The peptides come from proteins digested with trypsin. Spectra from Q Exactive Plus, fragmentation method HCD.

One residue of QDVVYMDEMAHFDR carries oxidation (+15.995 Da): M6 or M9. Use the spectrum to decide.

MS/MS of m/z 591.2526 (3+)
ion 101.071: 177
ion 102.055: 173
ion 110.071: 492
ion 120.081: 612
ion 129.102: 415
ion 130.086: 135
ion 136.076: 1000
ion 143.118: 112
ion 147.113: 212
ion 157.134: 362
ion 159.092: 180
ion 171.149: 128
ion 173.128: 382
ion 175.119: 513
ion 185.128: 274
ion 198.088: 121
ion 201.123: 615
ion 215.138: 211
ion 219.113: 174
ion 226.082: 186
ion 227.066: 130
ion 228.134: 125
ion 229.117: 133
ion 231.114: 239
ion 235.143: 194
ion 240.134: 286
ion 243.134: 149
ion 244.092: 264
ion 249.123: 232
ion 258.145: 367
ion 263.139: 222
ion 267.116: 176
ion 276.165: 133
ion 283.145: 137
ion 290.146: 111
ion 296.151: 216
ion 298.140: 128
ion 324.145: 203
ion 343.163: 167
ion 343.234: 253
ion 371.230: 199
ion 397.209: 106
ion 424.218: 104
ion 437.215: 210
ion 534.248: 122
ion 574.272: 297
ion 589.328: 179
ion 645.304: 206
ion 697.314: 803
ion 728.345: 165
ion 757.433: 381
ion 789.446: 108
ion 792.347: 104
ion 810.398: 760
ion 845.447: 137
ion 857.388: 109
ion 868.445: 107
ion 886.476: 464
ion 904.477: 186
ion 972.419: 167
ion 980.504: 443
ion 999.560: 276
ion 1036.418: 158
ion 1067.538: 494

Result: site M9, QDVVYMDEM(+15.99)AHFDR. ion(s): y6 at 792.347 and y8 at 1036.418 | fits: M9 | does not fit: M6.

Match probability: 99%
What each peak is:
a1: 101.071
immonium E: 102.055
immonium H: 110.071
immonium F: 120.081
immonium Y: 136.076
y1: 175.119
y3++: 219.113
b2-H2O: 226.082
b2-NH3: 227.066
b2: 244.092
y2: 290.146
b3: 343.163
b4-H2O: 424.218
y3: 437.215
y4: 574.272
y5: 645.304
y6-CH4SO: 728.345
y6: 792.347
y7-CH4SO: 857.388
y8-CH4SO: 972.419
y8: 1036.418